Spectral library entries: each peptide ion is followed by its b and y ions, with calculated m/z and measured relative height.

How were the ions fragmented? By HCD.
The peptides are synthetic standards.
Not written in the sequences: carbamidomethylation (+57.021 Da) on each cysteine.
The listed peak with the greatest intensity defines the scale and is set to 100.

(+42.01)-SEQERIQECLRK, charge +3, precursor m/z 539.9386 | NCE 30
130.05 32 b(1)+
147.11 4 y(1)+
259.09 3 b(2)+
288.67 7 y(4)++
303.21 3 y(2)+
336.65 5 b(5)++
353.19 2 y(5)++
387.15 2 b(3)+
416.30 6 y(3)+
417.22 3 y(6)++
516.19 3 b(4)+
551.81 29 y(8)++
576.33 20 y(4)+
616.33 90 y(9)++
680.36 100 y(10)++
705.37 26 y(5)+
744.88 62 y(11)++
785.38 8 b(6)+
833.43 13 y(6)+
913.44 3 b(7)+
946.51 5 y(7)+

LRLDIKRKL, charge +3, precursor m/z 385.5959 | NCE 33
132.10 3 y(1)+
249.66 2 b(4)++
260.20 3 y(2)+
270.19 12 b(2)+
272.70 20 y(4)++
329.24 37 y(5)++
383.28 4 b(3)+
416.30 21 y(3)+
448.30 3 b(7)++
498.30 100 b(4)+
512.34 5 b(8)++
521.35 21 y(8)++
544.39 62 y(4)+
611.39 2 b(5)+
657.48 2 y(5)+
772.50 2 y(6)+

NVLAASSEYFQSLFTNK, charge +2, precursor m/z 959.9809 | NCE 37
147.11 11 y(1)+
214.12 100 b(2)+
261.16 25 y(2)+
327.20 57 b(3)+
362.20 27 y(3)+
398.24 18 b(4)+
509.27 31 y(4)+
622.36 10 y(5)+
709.39 17 y(6)+
837.45 9 y(7)+
984.51 12 y(8)+
1147.58 7 y(9)+
1363.65 5 y(11)+
1450.68 6 y(12)+
1592.76 4 y(14)+
1705.84 4 y(15)+

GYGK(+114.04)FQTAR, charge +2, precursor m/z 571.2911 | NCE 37
175.12 15 y(1)+
221.09 11 b(2)+
246.16 9 y(2)+
278.11 2 b(3)+
347.20 20 y(3)+
432.74 6 y(6)++
461.25 3 y(7)++
475.26 31 y(4)+
520.25 2 b(4)+
542.78 2 y(8)++
622.33 100 y(5)+
864.47 15 y(6)+
921.49 49 y(7)+

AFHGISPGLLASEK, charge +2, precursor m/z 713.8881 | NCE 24
147.11 4 y(1)+
276.16 2 y(2)+
356.17 30 b(3)+
363.19 5 y(3)+
413.19 13 b(4)+
434.22 4 y(4)+
497.28 2 b(10)++
526.28 20 b(5)+
532.80 1 b(11)++
547.31 3 y(5)+
604.84 100 y(12)++
613.31 12 b(6)+
678.37 6 y(13)++
717.41 2 y(7)+
814.47 17 y(8)+
880.47 3 b(9)+
901.50 27 y(9)+
993.55 3 b(10)+
1014.58 8 y(10)+
1064.59 3 b(11)+
1071.60 31 y(11)+
1208.66 2 y(12)+
1280.66 1 b(13)+

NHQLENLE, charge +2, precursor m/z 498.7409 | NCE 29
148.06 52 y(1)+
252.11 21 b(2)+
261.14 22 y(2)+
311.65 9 b(5)++
368.67 7 b(6)++
380.17 24 b(3)+
493.25 34 b(4)+
622.29 42 b(5)+
736.34 100 b(6)+
849.42 22 b(7)+

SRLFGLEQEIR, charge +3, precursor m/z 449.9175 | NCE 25
175.12 23 y(1)+
244.14 3 b(2)+
273.16 7 y(4)++
281.16 5 b(5)++
288.20 29 y(2)+
337.68 4 y(5)++
337.70 8 b(6)++
357.22 5 b(3)+
394.22 2 y(6)++
402.22 7 b(7)++
417.25 40 y(3)+
466.25 1 b(8)++
504.29 12 b(4)+
530.77 2 b(9)++
545.30 96 y(4)+
561.31 100 b(5)+
674.35 43 y(5)+
674.40 71 b(6)+
787.43 1 y(6)+
803.44 20 b(7)+
844.45 2 y(7)+
931.50 2 b(8)+